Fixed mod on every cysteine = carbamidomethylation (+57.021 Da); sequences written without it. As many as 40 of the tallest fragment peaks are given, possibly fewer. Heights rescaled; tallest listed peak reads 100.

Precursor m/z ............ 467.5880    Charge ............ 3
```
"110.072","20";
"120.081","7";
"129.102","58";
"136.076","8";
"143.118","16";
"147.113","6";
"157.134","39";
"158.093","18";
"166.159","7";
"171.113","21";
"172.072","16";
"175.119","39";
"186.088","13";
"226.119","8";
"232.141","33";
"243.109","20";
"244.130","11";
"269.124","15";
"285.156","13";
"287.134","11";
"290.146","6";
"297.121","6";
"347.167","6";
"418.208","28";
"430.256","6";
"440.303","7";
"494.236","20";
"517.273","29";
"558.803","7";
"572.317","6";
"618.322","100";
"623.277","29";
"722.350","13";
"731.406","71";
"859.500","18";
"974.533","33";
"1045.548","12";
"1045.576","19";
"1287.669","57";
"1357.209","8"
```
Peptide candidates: {"LGNAADKLTVQDR": "99%"}
Chemical formula: C58H101N19O21
Monoisotopic mass: 1399.7419 Da
Precursor mass error: +0.2 ppm
Bond coverage: 11 of 12
Peaks accounted for:
- 175.119: y1
- 290.146: y2
- 418.208: y3
- 517.273: y4
- 618.322: y5
- 731.406: y6
- 859.500: y7
- 430.256: y7++
- 974.533: y8
- 558.803: y10++
- 1287.669: y12
- 171.113: b2
- 285.156: b3
- 158.093: y1-NH3
- 143.118: a2
- 172.072: int GN
- 186.088: int NA
- 243.109: int GNA
- 244.130: int DK

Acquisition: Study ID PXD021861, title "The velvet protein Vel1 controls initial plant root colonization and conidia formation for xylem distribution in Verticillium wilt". The origin of the sample is Verticillium dahliae JR2. Conditions of this sample: strain: JR2; material: mycelium; medium: potato dextrose medium; time: 72 h growth; extract: GFP-Trap affinity pull-down. Digestion was done with trypsin. What were the spectra measured on? Q Exactive HF. Multiply charged fragments may be listed at their singly charged m/z, since the data were charge-deconvoluted.